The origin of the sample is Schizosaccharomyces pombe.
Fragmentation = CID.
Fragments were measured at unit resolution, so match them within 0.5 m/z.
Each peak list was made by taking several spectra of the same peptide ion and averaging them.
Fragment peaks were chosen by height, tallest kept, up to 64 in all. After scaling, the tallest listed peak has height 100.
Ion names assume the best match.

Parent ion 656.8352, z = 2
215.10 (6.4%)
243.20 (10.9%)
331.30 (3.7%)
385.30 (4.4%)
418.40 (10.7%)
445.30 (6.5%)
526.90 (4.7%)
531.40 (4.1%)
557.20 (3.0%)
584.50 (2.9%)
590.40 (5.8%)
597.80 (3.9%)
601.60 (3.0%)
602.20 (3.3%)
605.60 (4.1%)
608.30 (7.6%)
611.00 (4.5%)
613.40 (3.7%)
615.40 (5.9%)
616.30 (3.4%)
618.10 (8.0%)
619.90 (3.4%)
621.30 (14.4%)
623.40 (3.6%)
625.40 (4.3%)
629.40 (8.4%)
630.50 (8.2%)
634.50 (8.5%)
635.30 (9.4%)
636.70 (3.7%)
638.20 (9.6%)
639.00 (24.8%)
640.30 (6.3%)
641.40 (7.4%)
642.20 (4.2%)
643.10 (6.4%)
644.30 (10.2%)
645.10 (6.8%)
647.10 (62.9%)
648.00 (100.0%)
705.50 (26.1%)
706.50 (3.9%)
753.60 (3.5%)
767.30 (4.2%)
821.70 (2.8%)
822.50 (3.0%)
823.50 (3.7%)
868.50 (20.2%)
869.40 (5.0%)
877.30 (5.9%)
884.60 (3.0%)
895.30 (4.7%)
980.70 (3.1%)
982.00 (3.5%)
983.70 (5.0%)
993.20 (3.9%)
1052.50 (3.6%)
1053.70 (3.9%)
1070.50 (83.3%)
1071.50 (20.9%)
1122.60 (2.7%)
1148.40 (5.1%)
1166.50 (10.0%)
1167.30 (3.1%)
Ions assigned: [(331.30, "y3 +AIK"), (418.40, "y4 +S"), (531.40, "y5 +L"), (705.50, "y7 +SS"), (868.50, "y8 +Y"), (1070.50, "y10 +SD"), (243.20, "b2 +LE"), (445.30, "b4 +SD"), (608.30, "b5 +Y"), (895.30, "b8 +SSL"), (1166.50, "b11 +SAI"), (1052.50, "y10-H2O"), (590.40, "b5-H2O"), (877.30, "b8-H2O"), (215.10, "a2"), (648.00, "precursor-H2O^2"), (706.50, "y7 isotope"), (869.40, "y8 isotope"), (1071.50, "y10 isotope"), (1167.30, "b11 isotope")]
Leading candidate: LESDYSSLSAIK (almost certain)
Modifications: none
Molecular formula: C57H93N13O22
Cleavages seen: 7 of 11
From protein: tRNA-dihydrouridine(16/17) synthase [NAD(P)(+)] (dus1, Q9HGN6)
Location: 275-286
Stretches of unproven order: L1-E2, S3-D4, A10-I11